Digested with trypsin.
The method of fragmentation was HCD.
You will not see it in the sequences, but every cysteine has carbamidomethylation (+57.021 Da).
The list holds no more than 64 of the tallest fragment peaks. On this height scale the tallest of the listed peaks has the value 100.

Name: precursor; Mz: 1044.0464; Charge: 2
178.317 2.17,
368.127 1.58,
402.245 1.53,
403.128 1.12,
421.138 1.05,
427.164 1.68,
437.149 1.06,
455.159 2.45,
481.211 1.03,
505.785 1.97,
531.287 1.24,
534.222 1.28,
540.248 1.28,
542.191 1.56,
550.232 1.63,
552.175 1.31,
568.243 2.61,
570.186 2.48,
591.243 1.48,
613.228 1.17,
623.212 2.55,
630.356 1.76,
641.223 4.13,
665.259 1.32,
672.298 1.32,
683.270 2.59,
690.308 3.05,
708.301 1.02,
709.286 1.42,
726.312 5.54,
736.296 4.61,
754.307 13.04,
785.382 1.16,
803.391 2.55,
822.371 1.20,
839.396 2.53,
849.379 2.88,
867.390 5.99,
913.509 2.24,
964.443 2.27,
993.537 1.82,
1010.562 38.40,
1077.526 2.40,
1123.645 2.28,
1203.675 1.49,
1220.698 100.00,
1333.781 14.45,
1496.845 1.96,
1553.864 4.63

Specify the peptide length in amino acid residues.
The peptide is 19 residues long.

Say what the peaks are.
402.245 -> y3 +QVR; 531.287 -> y4 +E; 630.356 -> y5 +V; 913.509 -> y8 +PSV; 1010.562 -> y9 +P; 505.785 -> y9 2+; 1123.645 -> y10 +L; 1220.698 -> y11 +P; 1333.781 -> y12 +I; 1496.845 -> y13 +Y; 1553.864 -> y14 +G; 534.222 -> b5; 591.243 -> b6 +G; 754.307 -> b7 +Y; 867.390 -> b8 +I; 964.443 -> b9 +P; 1077.526 -> b10 +L; 993.537 -> y9-NH3; 1203.675 -> y11-NH3; 690.308 -> b7-CH4SO; 736.296 -> b7-H2O; 803.391 -> b8-CH4SO; 849.379 -> b8-H2O; 726.312 -> a7; 839.396 -> a8; 368.127 -> M(+15.99)GY internal; 421.138 -> ADSM(+15.99) internal; 455.159 -> SM(+15.99)GY internal; 481.211 -> M(+15.99)GYI internal

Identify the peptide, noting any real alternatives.
IADSM(+15.99)GYIPLPPSVVEQVR - 99%